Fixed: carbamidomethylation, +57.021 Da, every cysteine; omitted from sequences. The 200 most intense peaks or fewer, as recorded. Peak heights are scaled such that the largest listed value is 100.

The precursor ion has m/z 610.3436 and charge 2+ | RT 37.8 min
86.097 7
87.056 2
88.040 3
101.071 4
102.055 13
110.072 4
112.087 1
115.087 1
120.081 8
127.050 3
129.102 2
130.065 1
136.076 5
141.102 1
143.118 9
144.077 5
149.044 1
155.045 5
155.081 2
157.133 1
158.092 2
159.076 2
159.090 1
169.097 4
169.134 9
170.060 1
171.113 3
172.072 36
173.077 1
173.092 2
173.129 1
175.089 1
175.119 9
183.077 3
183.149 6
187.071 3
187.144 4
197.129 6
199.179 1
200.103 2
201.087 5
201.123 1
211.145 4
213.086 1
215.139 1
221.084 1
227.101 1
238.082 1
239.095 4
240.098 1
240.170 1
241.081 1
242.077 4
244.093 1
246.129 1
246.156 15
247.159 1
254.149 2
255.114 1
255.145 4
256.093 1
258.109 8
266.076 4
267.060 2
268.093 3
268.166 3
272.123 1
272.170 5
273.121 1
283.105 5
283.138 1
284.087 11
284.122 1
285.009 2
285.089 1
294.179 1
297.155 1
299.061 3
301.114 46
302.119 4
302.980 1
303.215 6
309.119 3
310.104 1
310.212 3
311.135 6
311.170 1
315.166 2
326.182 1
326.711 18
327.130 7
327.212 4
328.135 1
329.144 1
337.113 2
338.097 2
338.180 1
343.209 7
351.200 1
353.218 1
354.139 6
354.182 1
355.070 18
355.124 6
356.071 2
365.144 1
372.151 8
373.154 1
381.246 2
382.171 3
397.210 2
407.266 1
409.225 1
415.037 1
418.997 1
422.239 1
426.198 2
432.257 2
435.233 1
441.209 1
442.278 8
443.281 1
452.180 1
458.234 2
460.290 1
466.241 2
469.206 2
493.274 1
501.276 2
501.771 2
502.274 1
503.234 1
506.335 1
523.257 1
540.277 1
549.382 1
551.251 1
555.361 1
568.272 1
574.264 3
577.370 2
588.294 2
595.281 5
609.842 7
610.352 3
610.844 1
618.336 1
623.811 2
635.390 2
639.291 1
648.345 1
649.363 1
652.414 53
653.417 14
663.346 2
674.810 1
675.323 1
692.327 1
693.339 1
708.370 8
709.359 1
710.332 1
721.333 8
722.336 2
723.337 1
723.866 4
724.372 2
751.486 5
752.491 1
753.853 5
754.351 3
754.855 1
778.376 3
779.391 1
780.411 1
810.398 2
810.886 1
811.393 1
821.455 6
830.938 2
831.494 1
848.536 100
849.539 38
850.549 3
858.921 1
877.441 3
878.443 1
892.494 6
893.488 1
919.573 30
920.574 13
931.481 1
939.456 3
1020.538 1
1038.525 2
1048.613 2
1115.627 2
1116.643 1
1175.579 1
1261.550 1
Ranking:
#1 NGEAPVPIVAPR (high)
Molecular formula: C54H90N16O16
Intensity explained: 66%
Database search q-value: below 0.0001
Organism: Frankia alni
Precursor neutral mass: 1218.673 Da
Assignments:
* 86.097 = imm. L/I
* 87.056 = a1
* 102.055 = imm. E
* 112.087 = imm. R-NH3
* 141.102 = int AP-CO
* 143.118 = int VA-CO
* 144.077 = a2
* 155.045 = b2-NH3
* 158.092 = y1-NH3
* 159.076 = int GE-CO
* 169.097 = int AP
* 169.134 = int PV-CO
* 171.113 = int VA
* 172.072 = b2
* 173.077 = b2 M+1
* 175.119 = y1
* 183.149 = int PI-CO
* 187.071 = int GE
* 197.129 = int PV
* 211.145 = int PI
* 240.098 = int GEA-H2O
* 255.145 = y2-NH3
* 258.109 = int GEA
* 268.166 = int APV
* 272.170 = y2
* 273.121 = a3
* 283.105 = b3-H2O
* 284.087 = b3-NH3
* 285.089 = b3-NH3 M+1
* 294.179 = int PVP
* 301.114 = b3
* 302.119 = b3 M+1
* 310.212 = int VPI
* 326.182 = y3-NH3
* 326.711 = y6²⁺
* 327.212 = y6²⁺ M+1
* 343.209 = y3
* 354.139 = b4-H2O
* 355.124 = b4-NH3
* 372.151 = b4
* 373.154 = b4 M+1
* 397.210 = int EAPV
* 407.266 = int PVPI
* 441.209 = a5
* 442.278 = y4
* 443.281 = y4 M+1
* 452.180 = b5-NH3
* 460.290 = y9²⁺
* 469.206 = b5
* 506.335 = int PVPIV
* 540.277 = a6
* 551.251 = b6-NH3
* 555.361 = y5
* 568.272 = b6
* 577.370 = int PVPIVA
* 635.390 = y6-NH3
* 652.414 = y6
* 653.417 = y6 M+1
* 751.486 = y7
* 752.491 = y7 M+1
* 848.536 = y8
* 849.539 = y8 M+1
* 850.549 = y8 M+2
* 919.573 = y9
* 920.574 = y9 M+1
* 931.481 = b10-NH3
* 1048.613 = y10
Likely also present: EAQALLEQYR (2+, m/z 610.82): b2 201.087, b3 329.144, y2 338.180, y3 466.241, y4 595.281, y5 708.370, y6 821.455, y7 892.494

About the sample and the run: Species: Frankia alni ACN14a. Proteomic profiling of the nitrogen-fixing actinobacterium Frankia alni ACN14a to define proteins involved in its molecular dialogue with its actinorhizal plant host. Digest: trypsin. Acquired on Q Exactive.